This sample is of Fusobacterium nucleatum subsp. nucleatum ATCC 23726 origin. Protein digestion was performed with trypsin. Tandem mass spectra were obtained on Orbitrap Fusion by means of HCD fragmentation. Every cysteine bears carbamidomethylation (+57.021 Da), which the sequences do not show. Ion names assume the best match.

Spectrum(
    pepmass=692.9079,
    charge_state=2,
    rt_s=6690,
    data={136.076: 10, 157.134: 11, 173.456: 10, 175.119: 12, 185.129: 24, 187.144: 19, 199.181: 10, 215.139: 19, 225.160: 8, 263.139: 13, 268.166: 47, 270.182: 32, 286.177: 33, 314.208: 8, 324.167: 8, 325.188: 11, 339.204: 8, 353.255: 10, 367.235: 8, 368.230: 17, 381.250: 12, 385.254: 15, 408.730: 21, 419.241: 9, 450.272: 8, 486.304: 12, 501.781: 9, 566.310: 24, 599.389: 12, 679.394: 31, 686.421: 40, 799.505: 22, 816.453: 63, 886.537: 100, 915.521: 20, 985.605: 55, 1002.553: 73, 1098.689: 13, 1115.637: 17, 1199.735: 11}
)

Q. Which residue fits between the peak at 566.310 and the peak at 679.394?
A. The match is leucine or isoleucine (L/I): gap 113.084, residue mass 113.084.

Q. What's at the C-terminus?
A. Phenylalanine, symbol F.

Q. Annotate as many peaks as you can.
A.
y2 263.139
b3 270.182
int. LIS 314.208
int. SVH 324.167
y6(2+) 408.730
y3 419.241
y8(2+) 501.781
y4 566.310
y5 679.394
y6 816.453
y7 915.521
y8 1002.553
y9 1115.637

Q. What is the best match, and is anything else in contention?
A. VGLISVHLFRPF
Match confidence: 99%

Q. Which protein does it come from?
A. Pyruvate:ferredoxin (Flavodoxin) oxidoreductase (nifJ, A0A3P1VZP4), residues 297 to 308 (other genes whose proteins hold it: 1).

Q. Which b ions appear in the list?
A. b3.

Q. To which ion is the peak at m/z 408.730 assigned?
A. It is y6(2+) at m/z 408.730: the last 6 residues (HLFRPF), charge 2+.